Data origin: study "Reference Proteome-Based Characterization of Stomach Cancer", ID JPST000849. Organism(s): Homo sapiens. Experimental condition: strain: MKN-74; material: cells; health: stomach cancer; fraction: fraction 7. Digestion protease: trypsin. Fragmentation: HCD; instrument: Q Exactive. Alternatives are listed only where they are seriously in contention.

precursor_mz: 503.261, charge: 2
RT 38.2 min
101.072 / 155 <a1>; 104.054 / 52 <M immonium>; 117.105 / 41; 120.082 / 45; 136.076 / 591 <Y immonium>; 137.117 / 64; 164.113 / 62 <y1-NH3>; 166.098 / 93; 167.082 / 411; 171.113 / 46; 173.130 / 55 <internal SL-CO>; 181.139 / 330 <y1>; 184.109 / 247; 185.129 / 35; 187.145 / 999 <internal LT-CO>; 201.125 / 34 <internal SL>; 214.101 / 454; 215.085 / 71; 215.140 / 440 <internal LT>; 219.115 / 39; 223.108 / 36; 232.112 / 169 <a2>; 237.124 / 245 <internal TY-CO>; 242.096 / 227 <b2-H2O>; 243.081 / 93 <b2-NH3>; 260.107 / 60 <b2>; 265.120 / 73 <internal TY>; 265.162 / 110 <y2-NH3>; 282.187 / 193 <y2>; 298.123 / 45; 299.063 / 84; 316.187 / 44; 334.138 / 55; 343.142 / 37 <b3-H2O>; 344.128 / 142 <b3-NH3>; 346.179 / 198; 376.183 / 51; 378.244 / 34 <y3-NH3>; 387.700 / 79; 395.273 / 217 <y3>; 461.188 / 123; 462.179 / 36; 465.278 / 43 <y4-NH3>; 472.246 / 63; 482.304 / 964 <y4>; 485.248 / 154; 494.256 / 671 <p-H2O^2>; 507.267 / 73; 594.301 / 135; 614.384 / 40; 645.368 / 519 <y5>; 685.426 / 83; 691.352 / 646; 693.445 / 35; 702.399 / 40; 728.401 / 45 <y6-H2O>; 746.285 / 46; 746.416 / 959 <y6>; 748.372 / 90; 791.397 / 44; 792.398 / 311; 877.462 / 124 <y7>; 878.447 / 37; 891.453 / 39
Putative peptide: QMTYSLTR[Label:13C(6)] (near certain)
PTMs: a heavy SILAC label on R8 | Calculated mass: 1004.5056 Da | Matched intensity: 65% | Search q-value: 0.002 | Protein's organism: Homo sapiens | Precursor neutral mass: 1004.507 Da | Order not fixed by the main ion series: none